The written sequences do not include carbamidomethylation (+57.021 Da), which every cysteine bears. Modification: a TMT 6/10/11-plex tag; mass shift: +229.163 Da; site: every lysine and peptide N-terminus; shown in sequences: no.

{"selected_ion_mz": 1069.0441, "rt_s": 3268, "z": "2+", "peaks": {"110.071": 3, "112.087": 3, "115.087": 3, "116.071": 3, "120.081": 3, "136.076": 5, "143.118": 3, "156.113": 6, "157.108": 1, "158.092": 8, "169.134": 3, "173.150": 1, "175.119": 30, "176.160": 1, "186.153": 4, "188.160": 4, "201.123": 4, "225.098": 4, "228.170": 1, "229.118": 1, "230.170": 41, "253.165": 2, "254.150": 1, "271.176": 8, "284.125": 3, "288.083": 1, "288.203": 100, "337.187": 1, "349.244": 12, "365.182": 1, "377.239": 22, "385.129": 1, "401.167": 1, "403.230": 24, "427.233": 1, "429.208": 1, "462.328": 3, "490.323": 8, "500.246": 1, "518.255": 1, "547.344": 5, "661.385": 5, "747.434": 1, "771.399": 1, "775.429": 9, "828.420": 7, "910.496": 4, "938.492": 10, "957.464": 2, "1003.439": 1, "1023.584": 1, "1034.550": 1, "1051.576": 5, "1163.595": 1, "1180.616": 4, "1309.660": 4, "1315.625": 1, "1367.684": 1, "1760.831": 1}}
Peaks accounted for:
112.09	imm(R-NH3)
120.08	imm(F)
136.08	imm(Y)
157.11	y1-H2O
158.09	y1-NH3
175.12	y1
201.12	DI-CO internal
229.12	DI internal
230.17	cleaved tag
254.15	GPV internal
271.18	y2-NH3
284.13	EGP internal
288.08	GN[Deamidated]D internal
288.20	y2
349.24	a1
377.24	b1
401.17	GN[Deamidated]DI internal
403.23	y3
462.33	a2
490.32	b2
500.25	y4-H2O
518.26	y4
547.34	b3
661.39	b4
747.43	a5
771.40	y7
775.43	b5
828.42	y8
910.50	a6
938.49	b6
957.46	y9
1023.58	a7
1034.55	b7-NH3
1051.58	b7
1163.60	b8-NH3
1180.62	b8
1309.66	b9
1760.83	y16
Rank 1: FLGNNYLEEGPVGN[Deamidated]DIR
Confidence in the match: 99%
Mods: deamidation on N14
Formula: C92[13C]4H146N23[15N]O31
Theoretical neutral mass: 2136.0690 Da
Share of listed intensity explained: 88%
Backbone bonds with an ion: 14 of 16
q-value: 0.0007
Neutral mass: 2136.074 Da

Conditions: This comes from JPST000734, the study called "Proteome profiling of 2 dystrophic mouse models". In terms of species, the sample is from Mus musculus. Sample details: strain: C57BL/6 background; material: tibialis anterior muscle; health: mixed: healthy and Duchenne muscular dystrophy models; multiplexed genotypes: wild type, mdx, mdx52 (3 mice each); fraction: IEF fraction 06. Digestion of the proteins employed trypsin. The spectra come from Q Exactive, and fragmentation was by HCD.